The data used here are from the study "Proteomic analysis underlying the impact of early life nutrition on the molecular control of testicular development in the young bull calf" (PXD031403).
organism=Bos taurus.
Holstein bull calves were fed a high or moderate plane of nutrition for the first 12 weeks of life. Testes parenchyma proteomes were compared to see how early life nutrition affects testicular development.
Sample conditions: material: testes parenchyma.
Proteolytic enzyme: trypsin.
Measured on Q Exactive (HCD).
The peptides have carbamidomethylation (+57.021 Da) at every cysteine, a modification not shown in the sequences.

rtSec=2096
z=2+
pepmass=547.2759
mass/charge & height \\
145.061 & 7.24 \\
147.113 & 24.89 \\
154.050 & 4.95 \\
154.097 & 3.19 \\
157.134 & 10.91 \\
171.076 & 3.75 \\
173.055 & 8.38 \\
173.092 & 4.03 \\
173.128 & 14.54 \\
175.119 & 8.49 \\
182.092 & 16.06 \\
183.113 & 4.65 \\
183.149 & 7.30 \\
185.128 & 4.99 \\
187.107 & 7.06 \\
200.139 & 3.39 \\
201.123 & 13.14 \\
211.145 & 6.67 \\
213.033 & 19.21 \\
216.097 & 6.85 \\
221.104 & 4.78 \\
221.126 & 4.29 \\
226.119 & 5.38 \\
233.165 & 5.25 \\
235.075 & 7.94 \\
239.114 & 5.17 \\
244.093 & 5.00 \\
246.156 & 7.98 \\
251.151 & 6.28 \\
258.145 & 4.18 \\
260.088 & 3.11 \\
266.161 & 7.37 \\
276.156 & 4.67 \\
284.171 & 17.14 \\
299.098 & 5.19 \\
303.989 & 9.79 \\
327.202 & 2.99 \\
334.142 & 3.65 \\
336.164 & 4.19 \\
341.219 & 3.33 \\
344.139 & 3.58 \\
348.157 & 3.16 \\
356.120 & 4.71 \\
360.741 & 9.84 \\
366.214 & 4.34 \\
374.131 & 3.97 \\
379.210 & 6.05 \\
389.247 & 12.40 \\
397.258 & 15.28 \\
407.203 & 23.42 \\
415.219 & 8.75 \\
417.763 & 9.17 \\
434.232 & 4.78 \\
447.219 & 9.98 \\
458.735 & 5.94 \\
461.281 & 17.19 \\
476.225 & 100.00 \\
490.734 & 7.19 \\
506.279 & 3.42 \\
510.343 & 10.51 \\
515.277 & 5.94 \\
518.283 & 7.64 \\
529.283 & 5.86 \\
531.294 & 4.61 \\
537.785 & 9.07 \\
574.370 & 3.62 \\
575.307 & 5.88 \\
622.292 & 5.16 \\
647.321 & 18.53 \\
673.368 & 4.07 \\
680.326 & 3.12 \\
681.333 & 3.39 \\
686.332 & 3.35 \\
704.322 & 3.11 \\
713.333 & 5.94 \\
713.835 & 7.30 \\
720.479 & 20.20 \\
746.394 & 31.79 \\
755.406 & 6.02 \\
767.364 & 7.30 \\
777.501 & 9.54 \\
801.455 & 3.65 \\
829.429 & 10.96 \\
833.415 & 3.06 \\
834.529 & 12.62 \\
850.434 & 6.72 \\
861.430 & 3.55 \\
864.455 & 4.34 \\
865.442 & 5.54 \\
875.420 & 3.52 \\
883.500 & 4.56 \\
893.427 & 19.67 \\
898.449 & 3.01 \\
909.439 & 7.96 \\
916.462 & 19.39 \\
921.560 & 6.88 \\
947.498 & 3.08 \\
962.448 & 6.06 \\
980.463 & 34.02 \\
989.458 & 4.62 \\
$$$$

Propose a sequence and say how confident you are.
1. ISM(+15.99)VEELEK - 99%

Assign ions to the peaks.
147.113,y1
173.128,a2
183.113,b2-H2O
201.123,b2
258.145,y2-H2O
276.156,y2
334.142,internal SM(+15.99)V
348.157,b3
458.735,y8-CH4SO^2+
490.734,y8^2+
515.277,prec-CH4SO^2+
518.283,y4
647.321,y5
746.394,y6
829.429,y7-CH4SO
875.420,y7-H2O
893.427,y7
916.462,y8-CH4SO
962.448,y8-H2O
980.463,y8
Likely also present: GDSGGPLIIHK (2+, m/z 547.30): b2 173.055, b3 260.088, y2 284.171, b5 374.131, y3 397.258, y4 510.343, y6 720.479, y7 777.501, b10 947.498